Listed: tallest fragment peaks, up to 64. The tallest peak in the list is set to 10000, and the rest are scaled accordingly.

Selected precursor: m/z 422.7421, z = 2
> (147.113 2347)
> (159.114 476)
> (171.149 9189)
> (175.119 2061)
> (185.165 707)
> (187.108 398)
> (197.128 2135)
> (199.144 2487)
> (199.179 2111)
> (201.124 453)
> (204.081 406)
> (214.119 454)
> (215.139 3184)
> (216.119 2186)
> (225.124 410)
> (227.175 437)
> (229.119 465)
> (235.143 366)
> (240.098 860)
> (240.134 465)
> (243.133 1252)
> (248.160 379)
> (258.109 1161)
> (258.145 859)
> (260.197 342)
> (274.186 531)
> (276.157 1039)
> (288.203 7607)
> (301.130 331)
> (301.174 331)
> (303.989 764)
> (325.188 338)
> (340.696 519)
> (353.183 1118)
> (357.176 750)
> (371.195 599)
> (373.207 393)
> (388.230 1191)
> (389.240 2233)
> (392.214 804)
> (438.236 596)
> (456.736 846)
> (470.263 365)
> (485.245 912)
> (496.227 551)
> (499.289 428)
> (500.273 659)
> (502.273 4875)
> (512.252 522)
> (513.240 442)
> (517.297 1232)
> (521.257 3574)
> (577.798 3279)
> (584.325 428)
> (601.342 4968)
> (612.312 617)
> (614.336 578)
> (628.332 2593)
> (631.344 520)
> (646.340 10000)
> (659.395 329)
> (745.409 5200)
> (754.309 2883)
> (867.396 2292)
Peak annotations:
ion	m/z
y1 +K	147.113
y2 +E	276.157
y3 +L	389.240
y4 +Q	517.297
y5 +E	646.340
y6 +V	745.409
y6^2	373.207
b2 +VV	199.144
y2-H2O	258.145
y4-H2O	499.289
y4-NH3	500.273
y5-H2O	628.332
b4-H2O	438.236
a2	171.149
int(EQL-H2O)	353.183
int(VEQ)	357.176
int(EQL)	371.195
int(VEQL)	470.263
Peptide: VVEQLEK, 99%
PTMs: none; Precursor mass error: -0.6 ppm; Backbone bonds with an ion: 6 of 6; Protein's organism: Bos taurus; Precursor neutral mass: 843.470 Da

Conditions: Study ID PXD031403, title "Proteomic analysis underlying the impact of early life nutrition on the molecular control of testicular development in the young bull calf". Sample from Bos taurus. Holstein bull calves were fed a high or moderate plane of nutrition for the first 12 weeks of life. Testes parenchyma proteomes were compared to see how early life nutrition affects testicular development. The sample: material: testes parenchyma. The digesting enzyme was trypsin. Instrument used: Q Exactive. Fragmentation used: HCD.